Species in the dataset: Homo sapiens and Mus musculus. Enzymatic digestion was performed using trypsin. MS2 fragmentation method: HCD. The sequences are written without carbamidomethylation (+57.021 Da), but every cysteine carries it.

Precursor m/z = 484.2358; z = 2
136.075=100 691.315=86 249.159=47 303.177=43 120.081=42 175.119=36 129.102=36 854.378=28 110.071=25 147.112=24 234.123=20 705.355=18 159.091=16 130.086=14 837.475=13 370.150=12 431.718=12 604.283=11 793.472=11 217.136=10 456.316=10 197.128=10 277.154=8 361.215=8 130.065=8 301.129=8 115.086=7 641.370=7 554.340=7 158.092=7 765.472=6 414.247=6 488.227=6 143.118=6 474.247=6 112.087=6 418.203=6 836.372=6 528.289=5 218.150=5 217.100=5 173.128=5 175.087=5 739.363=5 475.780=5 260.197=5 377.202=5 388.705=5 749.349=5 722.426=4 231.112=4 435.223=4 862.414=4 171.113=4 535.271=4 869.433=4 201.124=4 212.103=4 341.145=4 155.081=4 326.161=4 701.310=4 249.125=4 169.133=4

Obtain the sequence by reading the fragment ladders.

The uncharged mass of the precursor at m/z 484.2358 (2+) is 966.457 Da.

From a start of water plus a proton (19.018), the y ions read from the C-terminal end:
y1 175.119: +156.101 = R
y2 303.177: +128.058 = Q
y3 418.203: +115.026 = D
y4 604.283: +186.080 = W
y5 691.315: +87.032 = S
y6 854.378: +163.063 = Y
Subtracting the last y ion from MH+: 113.09 = L/I

Matched peptide: LYSWDQR. Calculated mass: 966.456 Da. These steps cannot tell L from I.

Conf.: 99%
Ion assignments:
112.087	immonium R-NH3
136.075	immonium Y
158.092	y1-NH3
159.091	immonium W
175.119	y1
249.159	a2
277.154	b2
303.177	y2
418.203	y3
604.283	y4
691.315	y5
836.372	y6-H2O
854.378	y6